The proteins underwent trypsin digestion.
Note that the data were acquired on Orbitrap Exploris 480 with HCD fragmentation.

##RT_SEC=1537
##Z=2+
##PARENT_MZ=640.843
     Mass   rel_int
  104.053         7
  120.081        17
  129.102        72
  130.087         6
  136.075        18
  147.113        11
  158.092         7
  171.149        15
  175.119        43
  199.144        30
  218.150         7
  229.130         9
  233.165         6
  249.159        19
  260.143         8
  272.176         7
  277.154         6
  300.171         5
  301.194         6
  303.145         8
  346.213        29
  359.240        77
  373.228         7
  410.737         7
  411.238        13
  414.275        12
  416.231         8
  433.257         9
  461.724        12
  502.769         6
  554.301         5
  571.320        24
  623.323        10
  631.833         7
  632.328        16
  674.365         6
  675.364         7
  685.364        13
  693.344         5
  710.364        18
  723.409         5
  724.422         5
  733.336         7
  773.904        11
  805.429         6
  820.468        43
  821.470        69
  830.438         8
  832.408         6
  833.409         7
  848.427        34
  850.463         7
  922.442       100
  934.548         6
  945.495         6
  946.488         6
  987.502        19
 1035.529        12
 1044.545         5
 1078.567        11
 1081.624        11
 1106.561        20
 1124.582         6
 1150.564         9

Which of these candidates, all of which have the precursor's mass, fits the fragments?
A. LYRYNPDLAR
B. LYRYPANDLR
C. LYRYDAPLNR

A, sequence LYRYNPDLAR.

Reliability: secure, 99%
Labelled peaks: 922.442 (b7), 359.240 (y3), 175.119 (y1), 848.427 (y7), 571.320 (y5), 1106.561 (b9), 249.159 (a2), 987.502 (y8-NH3), 710.364 (b5), 136.075 (Y immonium), 632.328 (prec-NH3++), 685.364 (y6), 1035.529 (b8), 461.724 (b7++), 1078.567 (a9), 433.257 (b3), 229.130 (y2-NH3), 1150.564 (y9-NH3), 416.231 (b3-NH3), 631.833 (prec-H2O++), 158.092 (y1-NH3), 502.769 (y8++), 277.154 (b2)